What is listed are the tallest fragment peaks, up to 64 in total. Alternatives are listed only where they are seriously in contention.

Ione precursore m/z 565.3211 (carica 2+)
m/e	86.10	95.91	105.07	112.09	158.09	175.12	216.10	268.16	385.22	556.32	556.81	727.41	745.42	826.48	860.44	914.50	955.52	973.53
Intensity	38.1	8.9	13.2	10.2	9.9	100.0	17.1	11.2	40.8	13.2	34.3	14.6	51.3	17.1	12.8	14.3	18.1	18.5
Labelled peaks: 175.12 is y1; 745.42 is y7; 860.44 is y8; 973.53 is y9; 385.22 is b3; 727.41 is b7; 826.48 is b8; 955.52 is b9; 158.09 is y1-NH3; 556.32 is parent-H2O²⁺; 556.81 is parent-NH3²⁺; 86.10 is Imm-L/I; 112.09 is Imm-R-NH3
Candidates:
1. RIDVGSVVER (confidence 98%)
Modified residues: none
Error: +2.2 ppm
Share of listed intensity explained: 85%
Cleavages seen: 6 of 9
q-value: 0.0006
Precursor neutral mass: 1128.628 Da

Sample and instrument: Sample: Microbacterium sp. Shotgun proteomics of the bacterium Microbacterium sp. Viu2A exposed to 10 µM uranyl nitrate versus an unexposed control. Cells were sampled 30 min, 4 h and 24 h after exposure, and proteins were identified against a database derived from the strain's complete genome. The sample: strain: Viu2A. Enzyme: trypsin. Mass spectrometer used: Q Exactive HF.